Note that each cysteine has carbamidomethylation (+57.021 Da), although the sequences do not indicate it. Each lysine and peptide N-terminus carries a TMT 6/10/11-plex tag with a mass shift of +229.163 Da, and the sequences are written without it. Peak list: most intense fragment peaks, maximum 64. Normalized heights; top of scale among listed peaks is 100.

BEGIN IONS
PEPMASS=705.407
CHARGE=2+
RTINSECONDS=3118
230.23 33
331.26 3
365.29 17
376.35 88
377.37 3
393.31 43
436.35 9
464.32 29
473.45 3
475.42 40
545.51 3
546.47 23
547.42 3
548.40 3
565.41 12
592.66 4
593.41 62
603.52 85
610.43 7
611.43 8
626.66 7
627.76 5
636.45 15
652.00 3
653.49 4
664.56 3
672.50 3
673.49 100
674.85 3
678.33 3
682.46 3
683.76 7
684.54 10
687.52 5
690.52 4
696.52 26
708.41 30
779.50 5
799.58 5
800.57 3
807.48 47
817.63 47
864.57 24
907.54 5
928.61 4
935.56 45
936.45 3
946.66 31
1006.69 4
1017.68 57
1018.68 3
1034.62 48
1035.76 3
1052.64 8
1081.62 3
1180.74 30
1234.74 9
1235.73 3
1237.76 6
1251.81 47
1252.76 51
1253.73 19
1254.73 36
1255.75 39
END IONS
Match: YAEDVGAVK (prob. 0.99)
Molecular formula: C58[13C]8H106N12[15N]2O19
Matched intensity: 63%
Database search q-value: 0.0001
Observed mass: 1408.799 Da
Explained peaks: a1 = 365.29, y1 = 376.35, y1 isotope = 377.37, b1 = 393.31, a2 = 436.35, b2 = 464.32, y2 = 475.42, y3 = 546.47, y3 isotope = 547.42, a3 = 565.41, b3 = 593.41, y4 = 603.52, y5-H2O = 684.54, b4-H2O = 690.52, prec-H2O^2 = 696.52, b4 = 708.41, a5 = 779.50, y6-H2O = 799.58, b5 = 807.48, y6 = 817.63, b6 = 864.57, a7 = 907.54, y7-H2O = 928.61, b7 = 935.56, b7 isotope = 936.45, y7 = 946.66, a8 = 1006.69, y8 = 1017.68, y8 isotope = 1018.68, b8 = 1034.62, b8 isotope = 1035.76

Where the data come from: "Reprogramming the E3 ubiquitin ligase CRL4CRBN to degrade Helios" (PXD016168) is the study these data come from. The analysed material came from Homo sapiens. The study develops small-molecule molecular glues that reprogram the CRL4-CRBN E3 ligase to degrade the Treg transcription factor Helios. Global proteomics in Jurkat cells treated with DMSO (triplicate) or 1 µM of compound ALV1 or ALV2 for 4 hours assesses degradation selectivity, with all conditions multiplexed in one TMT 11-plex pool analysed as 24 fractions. Sample conditions: run type: fraction series; strain: Jurkat; material: cells; health: T-cell acute lymphoblastic leukemia cell line; time: 4 hours; tmt channels: vehicle (DMSO) x3, ALV1 1 µM, ALV2 1 µM; fraction: 17. The peptides result from digestion with trypsin. The spectra come from Orbitrap Fusion Lumos, and fragmentation was by CID. Fragment masses are of low resolution, good to about 0.5 m/z.